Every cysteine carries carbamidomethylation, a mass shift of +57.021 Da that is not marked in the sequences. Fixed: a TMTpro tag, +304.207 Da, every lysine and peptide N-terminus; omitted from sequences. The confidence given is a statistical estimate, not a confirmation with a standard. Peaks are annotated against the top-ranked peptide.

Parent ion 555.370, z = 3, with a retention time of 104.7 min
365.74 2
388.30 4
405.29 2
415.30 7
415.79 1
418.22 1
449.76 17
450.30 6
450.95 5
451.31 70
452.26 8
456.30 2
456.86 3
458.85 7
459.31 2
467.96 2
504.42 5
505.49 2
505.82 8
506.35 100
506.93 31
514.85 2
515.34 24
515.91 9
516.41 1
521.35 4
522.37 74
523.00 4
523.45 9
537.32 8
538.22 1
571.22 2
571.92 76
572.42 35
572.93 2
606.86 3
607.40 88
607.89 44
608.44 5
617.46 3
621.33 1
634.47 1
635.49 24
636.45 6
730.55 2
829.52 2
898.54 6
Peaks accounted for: {"b7-H2O 2+": 506.35, "b9 2+": 607.40, "b8 2+": 571.92, "y2": 522.37, "y1": 451.31, "y3": 635.49, "b7 2+": 515.34, "b6-H2O 2+": 449.76, "y1 isotope": 452.26, "b5 2+": 415.30, "b6-H2O": 898.54, "y3 isotope": 636.45, "y2-H2O": 504.42, "y3-H2O": 617.46, "y2-H2O isotope": 505.49, "b5": 829.52}
Top candidate: VNLVVSLLAK
Confidence in the match: very high
Modifications: only the fixed ones; Elemental formula: C65[13C]14H140N14[15N]4O19; Calculated monoisotopic mass: 1663.0893 Da; Share of listed intensity explained: 71%; Bonds covered: 4 of 9; Order taken from the database: V1-V5, S6-L7

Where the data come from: The sample was taken from Streptomyces formicae. Sample details: material: whole-cell biomass; medium: SFM agar; time: 5 days growth. Proteins were subjected to digestion with trypsin. Measured on Orbitrap Eclipse (CID). Fragments were measured at unit resolution, so match them within 0.5 m/z.